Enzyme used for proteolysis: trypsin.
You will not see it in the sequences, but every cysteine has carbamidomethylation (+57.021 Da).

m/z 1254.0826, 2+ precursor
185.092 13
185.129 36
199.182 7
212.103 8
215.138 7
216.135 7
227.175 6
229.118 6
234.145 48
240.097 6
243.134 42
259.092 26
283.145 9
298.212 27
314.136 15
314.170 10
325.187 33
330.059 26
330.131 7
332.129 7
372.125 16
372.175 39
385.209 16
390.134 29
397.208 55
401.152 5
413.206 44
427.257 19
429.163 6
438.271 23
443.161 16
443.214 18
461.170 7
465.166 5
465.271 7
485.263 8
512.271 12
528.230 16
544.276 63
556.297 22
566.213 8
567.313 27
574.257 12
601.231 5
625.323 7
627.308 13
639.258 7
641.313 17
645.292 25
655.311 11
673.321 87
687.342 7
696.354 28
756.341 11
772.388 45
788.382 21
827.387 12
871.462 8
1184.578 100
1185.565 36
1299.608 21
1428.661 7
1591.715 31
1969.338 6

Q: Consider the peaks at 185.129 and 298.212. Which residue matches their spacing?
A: Peak-to-peak difference 113.083; matches leucine or isoleucine (L/I), residue mass 113.084.

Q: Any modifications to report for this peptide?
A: No, nothing to report.

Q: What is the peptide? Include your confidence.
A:
1. ALIEEMASAYEDPSEVVEFYSK (very strong)

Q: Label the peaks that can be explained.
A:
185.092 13 internal PS
185.129 36 b2
199.182 7 internal LI-CO
212.103 8 unassigned
215.138 7 internal IE-CO
216.135 7 y2-H2O
227.175 6 internal LI
229.118 6 internal EV
234.145 48 y2
240.097 6 unassigned
243.134 42 internal IE
259.092 26 internal EE
283.145 9 unassigned
298.212 27 b3
314.136 15 internal PSE
314.170 10 unassigned
325.187 33 unassigned
330.059 26 unassigned
330.131 7 unassigned
332.129 7 internal EMA
372.125 16 internal EEM-H2O
372.175 39 internal IEE
385.209 16 unassigned
390.134 29 internal EEM
397.208 55 y3
401.152 5 unassigned
413.206 44 internal PSEV
427.257 19 b4
429.163 6 internal EDPS
438.271 23 unassigned
443.161 16 unassigned
443.214 18 unassigned
461.170 7 internal EEMA
465.166 5 unassigned
465.271 7 unassigned
485.263 8 internal LIEE
512.271 12 internal PSEVV
528.230 16 unassigned
544.276 63 y4
556.297 22 b5
566.213 8 unassigned
567.313 27 unassigned
574.257 12 unassigned
601.231 5 unassigned
625.323 7 unassigned
627.308 13 unassigned
639.258 7 unassigned
641.313 17 internal PSEVVE
645.292 25 unassigned
655.311 11 y5-H2O
673.321 87 y5
687.342 7 b6
696.354 28 unassigned
756.341 11 unassigned
772.388 45 y6
788.382 21 unassigned
827.387 12 b8-H2O
871.462 8 y7
1184.578 100 y10
1185.565 36 unassigned
1299.608 21 y11
1428.661 7 y12
1591.715 31 y13
1969.338 6 unassigned

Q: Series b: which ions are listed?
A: b2, b3, b4, b5 and b6.

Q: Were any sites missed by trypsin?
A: No site was missed.

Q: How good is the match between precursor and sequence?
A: Error in ppm: +1.8 (calculated m/z 1254.0803).

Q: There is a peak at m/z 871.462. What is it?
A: The peak at m/z 871.462 belongs to y7, i.e. the last 7 residues (VVEFYSK), charge 1+.